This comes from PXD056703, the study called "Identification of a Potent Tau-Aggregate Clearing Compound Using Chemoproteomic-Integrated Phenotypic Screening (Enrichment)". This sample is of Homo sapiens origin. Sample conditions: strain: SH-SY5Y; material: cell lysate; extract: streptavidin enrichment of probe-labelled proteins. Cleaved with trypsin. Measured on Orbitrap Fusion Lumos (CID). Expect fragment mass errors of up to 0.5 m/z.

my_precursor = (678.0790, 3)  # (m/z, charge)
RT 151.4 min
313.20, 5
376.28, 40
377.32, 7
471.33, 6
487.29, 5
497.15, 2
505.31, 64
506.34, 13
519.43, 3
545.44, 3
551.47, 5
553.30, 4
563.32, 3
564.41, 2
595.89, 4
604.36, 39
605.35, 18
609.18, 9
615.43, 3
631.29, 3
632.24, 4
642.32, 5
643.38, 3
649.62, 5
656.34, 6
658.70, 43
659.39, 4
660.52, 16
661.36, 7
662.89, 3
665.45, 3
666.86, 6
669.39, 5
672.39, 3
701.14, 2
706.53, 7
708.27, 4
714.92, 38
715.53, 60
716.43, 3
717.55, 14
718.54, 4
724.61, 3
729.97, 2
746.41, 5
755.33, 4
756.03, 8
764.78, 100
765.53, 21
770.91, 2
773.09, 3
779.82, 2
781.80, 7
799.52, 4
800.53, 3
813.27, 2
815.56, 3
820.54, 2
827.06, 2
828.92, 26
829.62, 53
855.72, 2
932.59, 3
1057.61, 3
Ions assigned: y1 +K(tmt) (376.28) | y2 +E (505.31) | y3 +V (604.36) | y4 +L (717.55) | b2 +LK(tmt) (471.33) | b8^2 (609.18) | b9^2 +V (658.70) | b10^2 +L (714.92) | b11^2 +V (764.78) | b12^2 +E (828.92) | y2-H2O (487.29) | y5-NH3 (799.52) | y1 M+1 (377.32) | y2 M+1 (506.34) | y3 M+1 (605.35) | y4 M+1 (718.54)
Rank 1: LK(tmt)PWSLFDVLVEK(tmt) (prob. 0.99)
Monoisotopic mass: 2031.2174 Da
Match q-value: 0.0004
Taxon: Homo sapiens
Neutral mass: 2031.215 Da